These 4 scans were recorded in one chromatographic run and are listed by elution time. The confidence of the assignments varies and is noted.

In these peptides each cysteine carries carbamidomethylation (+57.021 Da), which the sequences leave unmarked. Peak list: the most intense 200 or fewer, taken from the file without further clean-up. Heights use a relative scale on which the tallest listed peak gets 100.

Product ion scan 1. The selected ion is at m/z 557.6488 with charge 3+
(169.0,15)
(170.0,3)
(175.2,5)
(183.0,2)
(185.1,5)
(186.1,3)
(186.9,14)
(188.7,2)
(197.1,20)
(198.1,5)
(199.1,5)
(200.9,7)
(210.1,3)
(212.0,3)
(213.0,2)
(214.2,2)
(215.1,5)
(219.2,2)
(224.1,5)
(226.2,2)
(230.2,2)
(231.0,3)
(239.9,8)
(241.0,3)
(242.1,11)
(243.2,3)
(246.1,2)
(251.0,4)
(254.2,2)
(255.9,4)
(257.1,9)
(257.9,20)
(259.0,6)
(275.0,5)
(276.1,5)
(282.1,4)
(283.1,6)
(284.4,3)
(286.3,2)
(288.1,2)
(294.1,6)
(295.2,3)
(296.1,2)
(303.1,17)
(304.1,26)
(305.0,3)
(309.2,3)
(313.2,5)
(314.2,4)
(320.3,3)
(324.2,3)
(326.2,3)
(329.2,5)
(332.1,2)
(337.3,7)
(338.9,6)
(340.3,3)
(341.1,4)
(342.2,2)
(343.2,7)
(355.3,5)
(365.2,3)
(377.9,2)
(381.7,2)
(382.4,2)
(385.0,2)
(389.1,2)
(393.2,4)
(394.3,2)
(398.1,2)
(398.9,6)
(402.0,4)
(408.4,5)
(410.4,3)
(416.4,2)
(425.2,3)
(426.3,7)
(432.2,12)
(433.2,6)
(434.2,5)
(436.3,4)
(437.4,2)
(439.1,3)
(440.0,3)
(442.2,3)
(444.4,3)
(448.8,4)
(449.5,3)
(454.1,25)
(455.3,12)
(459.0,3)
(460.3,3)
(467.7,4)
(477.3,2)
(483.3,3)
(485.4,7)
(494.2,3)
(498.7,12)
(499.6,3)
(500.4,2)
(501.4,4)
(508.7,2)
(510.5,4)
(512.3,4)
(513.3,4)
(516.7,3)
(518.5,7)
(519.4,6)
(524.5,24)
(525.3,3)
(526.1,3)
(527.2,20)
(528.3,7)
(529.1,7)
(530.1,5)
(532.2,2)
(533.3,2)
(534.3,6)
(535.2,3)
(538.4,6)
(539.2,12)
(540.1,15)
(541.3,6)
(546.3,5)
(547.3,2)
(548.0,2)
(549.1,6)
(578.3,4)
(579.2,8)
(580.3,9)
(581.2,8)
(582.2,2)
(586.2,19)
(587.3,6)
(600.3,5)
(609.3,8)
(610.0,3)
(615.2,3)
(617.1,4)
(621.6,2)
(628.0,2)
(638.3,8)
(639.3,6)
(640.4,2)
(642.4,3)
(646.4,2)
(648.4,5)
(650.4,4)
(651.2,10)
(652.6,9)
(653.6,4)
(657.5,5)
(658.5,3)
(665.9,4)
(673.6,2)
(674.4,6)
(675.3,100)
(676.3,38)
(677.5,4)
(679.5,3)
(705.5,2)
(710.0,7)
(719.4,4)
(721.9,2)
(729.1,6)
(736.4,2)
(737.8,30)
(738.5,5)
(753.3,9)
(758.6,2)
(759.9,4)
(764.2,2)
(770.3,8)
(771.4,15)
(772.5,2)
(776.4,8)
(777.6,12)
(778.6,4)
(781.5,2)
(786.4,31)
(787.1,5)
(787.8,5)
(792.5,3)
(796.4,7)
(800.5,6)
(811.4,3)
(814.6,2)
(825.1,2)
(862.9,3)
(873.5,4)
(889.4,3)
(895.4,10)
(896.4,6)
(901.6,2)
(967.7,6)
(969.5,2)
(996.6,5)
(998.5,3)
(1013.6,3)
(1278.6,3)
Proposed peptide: LKPGQSLTIGAGSSAQR (prob. 0.55)
Neutral mass: 1669.925 Da
Fragment ions: 303.1 [y2], 498.7 [b10++], 242.1 [b2], 638.3 [y13++], 175.2 [y1]

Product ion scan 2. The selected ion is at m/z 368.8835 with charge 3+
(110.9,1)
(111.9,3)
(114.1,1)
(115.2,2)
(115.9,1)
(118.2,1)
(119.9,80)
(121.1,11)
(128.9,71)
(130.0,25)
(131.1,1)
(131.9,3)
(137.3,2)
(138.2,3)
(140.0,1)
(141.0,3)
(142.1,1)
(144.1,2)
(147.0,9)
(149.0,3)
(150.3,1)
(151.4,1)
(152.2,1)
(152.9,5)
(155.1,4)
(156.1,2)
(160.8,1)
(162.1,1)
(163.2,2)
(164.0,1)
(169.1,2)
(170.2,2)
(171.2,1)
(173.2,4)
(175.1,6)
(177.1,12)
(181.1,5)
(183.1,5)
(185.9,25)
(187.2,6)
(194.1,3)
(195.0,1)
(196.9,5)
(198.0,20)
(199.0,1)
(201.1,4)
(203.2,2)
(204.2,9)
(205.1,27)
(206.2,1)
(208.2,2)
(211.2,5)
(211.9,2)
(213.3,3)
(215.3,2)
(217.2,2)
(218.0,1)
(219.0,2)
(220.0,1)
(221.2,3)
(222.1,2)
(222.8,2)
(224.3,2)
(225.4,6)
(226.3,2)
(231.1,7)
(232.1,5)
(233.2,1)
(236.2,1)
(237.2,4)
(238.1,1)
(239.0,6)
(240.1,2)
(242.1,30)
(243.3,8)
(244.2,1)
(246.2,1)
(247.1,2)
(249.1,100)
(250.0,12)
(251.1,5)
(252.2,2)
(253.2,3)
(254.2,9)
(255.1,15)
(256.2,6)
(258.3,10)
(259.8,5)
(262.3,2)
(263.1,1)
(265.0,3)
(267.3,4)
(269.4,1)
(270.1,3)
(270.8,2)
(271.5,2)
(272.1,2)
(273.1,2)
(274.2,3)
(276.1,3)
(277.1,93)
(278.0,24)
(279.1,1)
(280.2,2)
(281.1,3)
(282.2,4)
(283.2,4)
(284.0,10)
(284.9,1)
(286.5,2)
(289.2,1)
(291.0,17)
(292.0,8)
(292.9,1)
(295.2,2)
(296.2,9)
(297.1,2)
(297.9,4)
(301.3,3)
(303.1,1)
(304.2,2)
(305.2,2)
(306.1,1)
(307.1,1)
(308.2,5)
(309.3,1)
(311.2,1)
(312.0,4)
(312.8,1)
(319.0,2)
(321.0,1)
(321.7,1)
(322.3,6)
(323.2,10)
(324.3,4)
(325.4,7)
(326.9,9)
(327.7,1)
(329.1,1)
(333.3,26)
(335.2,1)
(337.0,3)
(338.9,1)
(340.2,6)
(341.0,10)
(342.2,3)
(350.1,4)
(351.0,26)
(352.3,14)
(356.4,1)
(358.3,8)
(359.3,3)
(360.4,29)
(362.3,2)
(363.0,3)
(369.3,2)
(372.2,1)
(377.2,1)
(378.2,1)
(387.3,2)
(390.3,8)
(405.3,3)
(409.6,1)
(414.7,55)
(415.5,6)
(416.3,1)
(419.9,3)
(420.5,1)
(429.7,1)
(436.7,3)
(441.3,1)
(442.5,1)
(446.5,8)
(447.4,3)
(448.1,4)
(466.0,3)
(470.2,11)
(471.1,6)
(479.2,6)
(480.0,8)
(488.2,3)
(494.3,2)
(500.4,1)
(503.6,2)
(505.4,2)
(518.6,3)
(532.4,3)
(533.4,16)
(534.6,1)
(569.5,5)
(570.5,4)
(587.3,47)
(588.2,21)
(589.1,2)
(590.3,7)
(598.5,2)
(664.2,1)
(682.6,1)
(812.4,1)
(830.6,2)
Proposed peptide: FELKPTLEK (prob. 0.98)
Theoretical neutral mass: 1103.6227 Da; Error: +5.4 ppm; Protein: Cell division protein YtfB (ytfB, P39310); Protein's organism: Escherichia coli; Neutral mass: 1103.629 Da; Order taken from the database: F1-E2, L3-K4, P5-L7
Fragment ions: 249.1 [a2], 277.1 [b2 or y7+++], 119.9 [imm. F], 414.7 [y7++], 587.3 [y5], 588.2 [y5 isotope], 147.0 [y1], 480.0 [b8++], 276.1 [y2]

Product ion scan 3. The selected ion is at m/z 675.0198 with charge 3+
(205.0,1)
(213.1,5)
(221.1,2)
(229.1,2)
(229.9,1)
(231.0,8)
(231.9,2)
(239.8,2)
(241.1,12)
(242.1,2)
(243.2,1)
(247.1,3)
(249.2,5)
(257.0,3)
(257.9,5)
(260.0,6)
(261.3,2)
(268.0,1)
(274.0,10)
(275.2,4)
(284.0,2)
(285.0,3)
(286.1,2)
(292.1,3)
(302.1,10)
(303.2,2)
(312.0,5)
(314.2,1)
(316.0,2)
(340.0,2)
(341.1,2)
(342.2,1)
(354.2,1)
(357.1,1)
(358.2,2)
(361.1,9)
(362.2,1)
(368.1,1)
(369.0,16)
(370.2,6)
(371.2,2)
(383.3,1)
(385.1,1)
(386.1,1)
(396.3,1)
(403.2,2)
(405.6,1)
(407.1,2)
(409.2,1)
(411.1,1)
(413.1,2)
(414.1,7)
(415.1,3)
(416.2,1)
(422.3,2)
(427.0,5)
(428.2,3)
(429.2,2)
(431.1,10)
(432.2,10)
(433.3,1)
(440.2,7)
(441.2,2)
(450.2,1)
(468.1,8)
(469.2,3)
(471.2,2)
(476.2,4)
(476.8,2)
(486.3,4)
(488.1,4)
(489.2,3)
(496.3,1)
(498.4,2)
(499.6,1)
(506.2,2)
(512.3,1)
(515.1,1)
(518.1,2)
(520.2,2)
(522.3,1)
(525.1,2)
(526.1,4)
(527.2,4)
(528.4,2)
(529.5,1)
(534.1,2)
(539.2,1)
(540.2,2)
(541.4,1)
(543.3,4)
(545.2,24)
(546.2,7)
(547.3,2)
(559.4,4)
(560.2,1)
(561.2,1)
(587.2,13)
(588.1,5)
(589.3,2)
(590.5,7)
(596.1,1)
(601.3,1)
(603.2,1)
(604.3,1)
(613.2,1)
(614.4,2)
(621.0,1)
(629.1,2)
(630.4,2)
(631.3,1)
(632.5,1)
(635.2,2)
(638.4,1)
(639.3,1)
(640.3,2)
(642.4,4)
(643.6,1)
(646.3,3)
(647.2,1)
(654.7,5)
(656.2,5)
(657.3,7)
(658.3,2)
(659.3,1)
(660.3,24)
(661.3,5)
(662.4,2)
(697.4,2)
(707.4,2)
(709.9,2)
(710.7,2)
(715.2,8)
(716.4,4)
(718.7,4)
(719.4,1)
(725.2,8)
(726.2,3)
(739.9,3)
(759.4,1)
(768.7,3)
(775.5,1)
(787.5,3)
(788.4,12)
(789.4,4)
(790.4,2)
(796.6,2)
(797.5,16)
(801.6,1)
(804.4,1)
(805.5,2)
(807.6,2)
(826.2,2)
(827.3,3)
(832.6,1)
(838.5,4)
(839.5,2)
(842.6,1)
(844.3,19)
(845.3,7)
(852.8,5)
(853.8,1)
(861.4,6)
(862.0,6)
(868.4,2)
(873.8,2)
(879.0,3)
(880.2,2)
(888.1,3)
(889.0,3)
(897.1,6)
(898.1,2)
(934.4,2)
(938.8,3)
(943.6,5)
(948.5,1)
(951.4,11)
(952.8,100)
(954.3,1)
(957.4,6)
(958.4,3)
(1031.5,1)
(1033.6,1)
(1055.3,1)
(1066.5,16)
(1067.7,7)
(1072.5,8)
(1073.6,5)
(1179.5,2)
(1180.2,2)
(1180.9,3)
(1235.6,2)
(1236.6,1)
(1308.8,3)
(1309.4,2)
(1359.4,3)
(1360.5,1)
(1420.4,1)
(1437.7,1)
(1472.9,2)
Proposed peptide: TETEGQKLEYEQLLDVK (prob. 0.95)
Theoretical neutral mass: 2022.0157 Da; Error: +10.8 ppm; Neutral mass: 2022.038 Da; Order taken from the database: T1-E2, T3-G5, Q6-Y10, D15-K17
Fragment ions: 952.8 [y16-H2O++ or y16-NH3++], 844.3 [y7], 587.2 [y5], 361.1 [y3], 231.0 [b2], 715.2 [y6], 845.3 [y7 isotope], 588.1 [y5 isotope], 716.4 [y6 isotope], 518.1 [b5], 1179.5 [b10], 362.2 [y3 isotope]

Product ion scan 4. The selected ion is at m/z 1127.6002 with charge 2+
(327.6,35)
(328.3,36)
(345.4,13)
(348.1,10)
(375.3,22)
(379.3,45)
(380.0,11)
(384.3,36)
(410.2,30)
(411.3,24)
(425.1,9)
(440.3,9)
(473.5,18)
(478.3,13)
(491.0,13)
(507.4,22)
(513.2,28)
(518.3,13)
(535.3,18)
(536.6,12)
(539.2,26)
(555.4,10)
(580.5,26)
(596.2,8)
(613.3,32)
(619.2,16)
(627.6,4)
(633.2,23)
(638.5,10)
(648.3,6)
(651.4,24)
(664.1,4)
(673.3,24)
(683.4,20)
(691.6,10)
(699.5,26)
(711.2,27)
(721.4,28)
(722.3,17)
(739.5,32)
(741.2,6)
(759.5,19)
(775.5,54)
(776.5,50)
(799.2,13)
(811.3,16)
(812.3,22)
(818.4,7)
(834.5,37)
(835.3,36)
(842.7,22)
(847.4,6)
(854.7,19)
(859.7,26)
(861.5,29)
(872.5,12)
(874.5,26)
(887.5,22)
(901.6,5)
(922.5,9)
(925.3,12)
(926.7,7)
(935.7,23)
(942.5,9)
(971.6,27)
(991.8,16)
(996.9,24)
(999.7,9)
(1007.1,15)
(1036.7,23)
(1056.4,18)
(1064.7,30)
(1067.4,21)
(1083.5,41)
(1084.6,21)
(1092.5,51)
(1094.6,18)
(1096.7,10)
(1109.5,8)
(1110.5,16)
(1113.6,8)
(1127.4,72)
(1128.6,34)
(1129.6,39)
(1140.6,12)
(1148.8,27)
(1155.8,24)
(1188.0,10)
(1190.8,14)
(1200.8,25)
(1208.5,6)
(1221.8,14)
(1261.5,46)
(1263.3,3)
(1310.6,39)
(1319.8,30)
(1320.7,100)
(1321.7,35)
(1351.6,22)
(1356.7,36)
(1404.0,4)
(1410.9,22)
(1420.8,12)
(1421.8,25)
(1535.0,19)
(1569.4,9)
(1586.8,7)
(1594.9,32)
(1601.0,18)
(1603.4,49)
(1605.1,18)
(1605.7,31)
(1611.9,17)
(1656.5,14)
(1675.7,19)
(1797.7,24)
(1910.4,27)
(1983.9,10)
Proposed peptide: [Gln->pyro-Glu]-QPIGVTAAITPWNFPAAM[Oxidation]ITR (prob. 0.90)
Theoretical neutral mass: 2253.1616 Da; Error: +10.7 ppm; Protein: Succinate-semialdehyde dehydrogenase [NADP(+)] GabD (gabD, P25526); Protein's organism: Escherichia coli; Neutral mass: 2253.186 Da; Order taken from the database: Q1-G4, T6-A7, P11-W12, P15-R21
Fragment ions: 775.5 [y7], 379.3 [b4], 834.5 [b9], 1319.8 [y11], 721.4 [b8], 711.2 [y12++], 1200.8 [b12-H2O], 1036.7 [y9], 935.7 [b10], 1605.1 [y14], 722.3 [b8 isotope], 518.3 [y4-H2O], 478.3 [b5], 1420.8 [y12], 922.5 [y8], 1586.8 [y14-H2O], 1404.0 [y12-NH3]

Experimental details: The biological material was derived from Escherichia coli. The study compares the proteome of Escherichia coli in exponential growth in LB with cells that were suddenly shifted to carbon-free M9 salts for 4 hours. Each condition has two biological replicates, analysed label-free. Recorded for this sample: material: cells. enzyme=trypsin. Instrument: LTQ Orbitrap Elite (fragmentation by CID). Low-resolution MS/MS; allow 0.5 m/z on fragment masses.